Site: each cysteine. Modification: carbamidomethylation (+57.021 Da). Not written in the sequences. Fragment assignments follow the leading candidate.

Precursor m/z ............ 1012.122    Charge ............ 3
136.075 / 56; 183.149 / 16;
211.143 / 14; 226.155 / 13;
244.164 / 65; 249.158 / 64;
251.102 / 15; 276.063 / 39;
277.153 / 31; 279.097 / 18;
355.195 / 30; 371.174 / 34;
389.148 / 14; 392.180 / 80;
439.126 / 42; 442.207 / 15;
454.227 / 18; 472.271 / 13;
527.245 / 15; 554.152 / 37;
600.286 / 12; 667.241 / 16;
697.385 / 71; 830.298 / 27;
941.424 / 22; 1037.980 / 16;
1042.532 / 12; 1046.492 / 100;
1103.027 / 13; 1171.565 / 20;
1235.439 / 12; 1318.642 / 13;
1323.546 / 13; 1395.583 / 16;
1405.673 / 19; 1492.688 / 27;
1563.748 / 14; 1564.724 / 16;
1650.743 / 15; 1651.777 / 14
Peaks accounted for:
  244.164 y2
  472.271 y4
  697.385 y6
  1042.532 y9
  1171.565 y10
  1318.642 y11
  1405.673 y12
  1563.748 y14
  941.424 y17^2
  1046.492 y19^2
  1103.027 y20^2
  277.153 b2
  392.180 b3
  830.298 b6
  226.155 y2-18
  355.195 y3-18
  1037.980 y19-17^2
  249.158 a2
  183.149 int(IP-28)
  211.143 int(IP)
  251.102 int(YD-28)
  276.063 int(CD)
  279.097 int(YD)
  371.174 int(PLC)
  389.148 int(CDI)
  439.126 int(DYC)
  442.207 int(PLCA)
  454.227 int(PQVE)
  554.152 int(DYCD)
  136.075 imm(Y)
Sequence: LYDYCDIPLCASASSFECGKPQVEPK - 99%
PTMs: only the fixed ones; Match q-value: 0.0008; Precursor neutral mass: 3033.344 Da; Order taken from the database: L1-Y2, Y4-D6, P8-L9, C10-S12, A13-S14, C18-K20, P21-Q22, V23-E24, P25-K26

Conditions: Protease used: trypsin. Recorded on LTQ Orbitrap Velos.